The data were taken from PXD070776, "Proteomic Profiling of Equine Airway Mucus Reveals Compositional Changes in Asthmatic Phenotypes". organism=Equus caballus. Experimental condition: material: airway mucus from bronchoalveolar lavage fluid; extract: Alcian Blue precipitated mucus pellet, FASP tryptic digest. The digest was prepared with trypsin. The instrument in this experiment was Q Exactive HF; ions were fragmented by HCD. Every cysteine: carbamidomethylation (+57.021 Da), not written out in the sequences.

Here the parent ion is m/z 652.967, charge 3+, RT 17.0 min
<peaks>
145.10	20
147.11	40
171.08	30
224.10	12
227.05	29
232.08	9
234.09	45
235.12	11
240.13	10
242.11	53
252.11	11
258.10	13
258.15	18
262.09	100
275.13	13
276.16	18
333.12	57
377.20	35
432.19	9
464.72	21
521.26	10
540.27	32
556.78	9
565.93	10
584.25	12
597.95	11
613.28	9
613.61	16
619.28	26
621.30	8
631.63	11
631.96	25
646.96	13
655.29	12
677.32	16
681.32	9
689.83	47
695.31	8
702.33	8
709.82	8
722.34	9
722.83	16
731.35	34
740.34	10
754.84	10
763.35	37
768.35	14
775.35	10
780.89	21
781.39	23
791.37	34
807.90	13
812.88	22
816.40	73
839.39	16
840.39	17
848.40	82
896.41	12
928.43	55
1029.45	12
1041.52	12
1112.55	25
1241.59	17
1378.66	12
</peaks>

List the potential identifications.
TCAVM[Oxidation]HEALHNHYTEK
ID confidence: near certain

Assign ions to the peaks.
{"147.11": "y1", "276.16": "y2", "377.20": "y3", "540.27": "y4", "677.32": "y5", "791.37": "y6", "928.43": "y7", "464.72": "y7(2+)", "1041.52": "y8", "521.26": "y8(2+)", "1112.55": "y9", "556.78": "y9(2+)", "1241.59": "y10", "621.30": "y10(2+)", "1378.66": "y11", "689.83": "y11(2+)", "763.35": "y12(2+)", "812.88": "y13(2+)", "848.40": "y14(2+)", "565.93": "y14(3+)", "619.28": "y15(3+)", "262.09": "b2", "333.12": "b3", "432.19": "b4", "1029.45": "b9", "258.15": "y2-H2O", "681.32": "y11-NH3(2+)", "731.35": "y12-CH4SO(2+)", "754.84": "y12-NH3(2+)", "780.89": "y13-CH4SO(2+)", "816.40": "y14-CH4SO(2+)", "839.39": "y14-H2O(2+)", "234.09": "a2", "631.63": "precursor-CH4SO(3+)", "646.96": "precursor-H2O(3+)", "232.08": "int. CA", "252.11": "int. HN", "781.39": "y13-CH4SO(2+) M+1"}